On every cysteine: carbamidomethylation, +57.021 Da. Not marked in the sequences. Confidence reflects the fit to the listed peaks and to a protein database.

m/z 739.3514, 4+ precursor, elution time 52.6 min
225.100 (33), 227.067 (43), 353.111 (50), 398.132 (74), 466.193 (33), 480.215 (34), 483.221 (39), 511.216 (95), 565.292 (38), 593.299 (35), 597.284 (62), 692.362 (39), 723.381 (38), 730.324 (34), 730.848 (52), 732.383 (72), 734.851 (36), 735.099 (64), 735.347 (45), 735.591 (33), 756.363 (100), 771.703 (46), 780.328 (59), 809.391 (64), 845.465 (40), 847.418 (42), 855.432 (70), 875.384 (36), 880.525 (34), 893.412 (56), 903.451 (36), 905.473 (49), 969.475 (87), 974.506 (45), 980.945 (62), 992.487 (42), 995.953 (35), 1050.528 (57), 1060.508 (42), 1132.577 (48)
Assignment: EDGNILGHKLEYNYN[Deamidated]SHNVYIM[Oxidation]ADK
P(correct): 0.50
Runners-up: EDGNILGHKLEYN[Deamidated]YNSHNVYIM[Oxidation]ADK [0.30]
Precursor neutral mass: 2953.376 Da
Ion assignments for the leading candidate: int(SH) (225.100) | b2-H2O (227.067) | b4-H2O (398.132) | y4 (480.215) | b5-H2O (511.216) | y10-CH4SO²⁺ (565.292) | y5 (593.299) | y10²⁺ (597.284) | y6-CH4SO (692.362) | p-H2O⁴⁺ (734.851) | p-NH3⁴⁺ (735.099) | p-NH3⁴⁺+i (735.347) | p-NH3⁴⁺+2i (735.591) | y6 (756.363) | y19³⁺ (771.703) | y20³⁺ (809.391) | y7 (855.432) | y8-CH4SO (905.473) | y8 (969.475) | y16²⁺ (995.953)

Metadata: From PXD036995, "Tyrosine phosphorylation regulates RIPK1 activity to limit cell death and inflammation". The sample comes from Homo sapiens. Sample details: strain: HEK293T; material: cells; genotype: overexpression of Flag-tagged human RIPK1; treatment: anti-Flag pull-down of Flag-RIPK1; extract: anti-Flag immunoprecipitate, in-gel tryptic digest. The proteins were cleaved with trypsin. Note that the data were acquired on Orbitrap Fusion with HCD fragmentation.